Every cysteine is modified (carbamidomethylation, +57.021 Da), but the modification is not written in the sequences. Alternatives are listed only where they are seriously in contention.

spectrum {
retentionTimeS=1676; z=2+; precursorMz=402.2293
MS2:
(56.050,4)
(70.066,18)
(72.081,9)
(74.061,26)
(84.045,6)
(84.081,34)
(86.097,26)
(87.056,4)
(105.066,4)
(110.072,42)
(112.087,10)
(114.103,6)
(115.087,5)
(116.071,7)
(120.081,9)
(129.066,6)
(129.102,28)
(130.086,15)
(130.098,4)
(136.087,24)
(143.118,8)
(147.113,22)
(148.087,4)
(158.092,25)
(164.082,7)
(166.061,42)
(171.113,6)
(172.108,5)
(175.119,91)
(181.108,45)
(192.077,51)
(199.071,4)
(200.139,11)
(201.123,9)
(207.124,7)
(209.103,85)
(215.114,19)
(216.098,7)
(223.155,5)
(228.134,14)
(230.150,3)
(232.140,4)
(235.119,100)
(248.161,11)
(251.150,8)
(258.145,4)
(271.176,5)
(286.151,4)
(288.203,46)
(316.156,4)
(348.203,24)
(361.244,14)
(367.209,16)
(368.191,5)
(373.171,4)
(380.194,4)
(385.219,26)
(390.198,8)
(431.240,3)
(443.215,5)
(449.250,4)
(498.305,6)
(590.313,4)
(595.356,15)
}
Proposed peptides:
- AHPHITK, almost certain
Modified residues: none
Molecular formula: C36H58N12O9
Theoretical neutral mass: 802.4450 Da
Precursor mass error: -1.1 ppm
Bonds covered: 5 of 6
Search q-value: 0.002
Protein: Glutamate-1-semialdehyde 2,1-aminomutase 2 (hemL2, Q99T15)
Location: 70-76
Peptide ends: one end was not made by the enzyme
Residues the ladder does not order: A1-H2
Fragment annotation:
70.066 imm. P
74.061 imm. T
84.081 imm. K-NH3
86.097 imm. L/I
110.072 imm. H
129.102 y1-H2O
130.086 y1-NH3
147.113 y1
181.108 a2
209.103 b2
230.150 y2-H2O
248.161 y2
348.203 int PHI
361.244 y3
443.215 b4
449.250 int PHIT
498.305 y4
595.356 y5

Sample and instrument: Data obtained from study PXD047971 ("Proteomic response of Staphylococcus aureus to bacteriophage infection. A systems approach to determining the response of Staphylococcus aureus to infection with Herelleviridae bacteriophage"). The analysed material came from Staphylococcus aureus. Experimental condition: strain: SA191REV (sequence type 239); material: cells; medium: LB. Proteolysis was carried out with trypsin. Analysis was carried out on Q Exactive HF.